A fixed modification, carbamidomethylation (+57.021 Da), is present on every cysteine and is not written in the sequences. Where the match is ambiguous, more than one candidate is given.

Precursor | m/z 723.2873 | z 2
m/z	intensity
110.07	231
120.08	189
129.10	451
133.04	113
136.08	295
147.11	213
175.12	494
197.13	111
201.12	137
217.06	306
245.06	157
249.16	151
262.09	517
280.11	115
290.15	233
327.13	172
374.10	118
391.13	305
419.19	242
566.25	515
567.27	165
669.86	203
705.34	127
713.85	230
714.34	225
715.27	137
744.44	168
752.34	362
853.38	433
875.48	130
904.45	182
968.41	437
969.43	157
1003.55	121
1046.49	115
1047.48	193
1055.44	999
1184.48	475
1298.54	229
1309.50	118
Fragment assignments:
ion	m/z
imm(F)	120.08
y1+	175.12
b2-NH3+	245.06
b2+	262.09
y2+	290.15
b3-CH4SO+	327.13
b3-NH3+	374.10
b3+	391.13
y3+	419.19
y4+	566.25
y5+	752.34
y6+	853.38
y7+	968.41
y8+	1055.44
y9+	1184.48
y10+	1298.54
Rank 1: M(+15.99)NESDTWFEDR
Certainty: near certain, 99%
Other contenders: none found
Mods: oxidation on M1
Precursor error: +2.4 ppm
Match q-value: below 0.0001
Residues the ladder does not order: none

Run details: Derived from Scophthalmus maximus. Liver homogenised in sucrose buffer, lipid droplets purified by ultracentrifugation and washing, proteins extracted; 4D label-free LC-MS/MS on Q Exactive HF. Experimental condition: material: liver lipid droplets; time: 48 hours post-injection; treatment: PBS injection (control). Digestion enzyme: trypsin. Note that the data were acquired on Q Exactive HF with HCD fragmentation.